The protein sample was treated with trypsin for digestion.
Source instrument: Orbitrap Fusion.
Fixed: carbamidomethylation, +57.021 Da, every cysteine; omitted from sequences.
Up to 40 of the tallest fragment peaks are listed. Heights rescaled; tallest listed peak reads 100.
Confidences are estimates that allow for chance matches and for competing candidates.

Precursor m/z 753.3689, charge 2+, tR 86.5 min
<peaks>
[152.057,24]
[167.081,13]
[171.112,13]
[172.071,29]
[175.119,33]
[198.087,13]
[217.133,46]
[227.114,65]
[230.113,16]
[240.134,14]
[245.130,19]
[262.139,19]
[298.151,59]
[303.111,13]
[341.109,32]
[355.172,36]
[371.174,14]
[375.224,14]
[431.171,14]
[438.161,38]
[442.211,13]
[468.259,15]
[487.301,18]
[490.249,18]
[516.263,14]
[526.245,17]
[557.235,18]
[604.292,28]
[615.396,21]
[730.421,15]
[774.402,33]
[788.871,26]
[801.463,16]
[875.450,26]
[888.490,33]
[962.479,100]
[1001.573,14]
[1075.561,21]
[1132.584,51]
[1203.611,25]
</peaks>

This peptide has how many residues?
16 residues.

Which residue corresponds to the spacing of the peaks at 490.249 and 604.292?
The gap amounts to 114.043; the matching residue is asparagine (N) at residue mass 114.043.

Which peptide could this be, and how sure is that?
* GGGMAGISTGLNDLDK, 0.99

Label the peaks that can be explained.
962.479 → y(9)
1132.584 → y(11)
774.402 → y(7)
172.071 → b(3)
604.292 → y(5)
875.450 → y(8)
1203.611 → y(12)
1075.561 → y(10)
262.139 → y(2)
490.249 → y(4)
526.245 → b(7)-18
375.224 → y(3)
431.171 → b(6)
303.111 → b(4)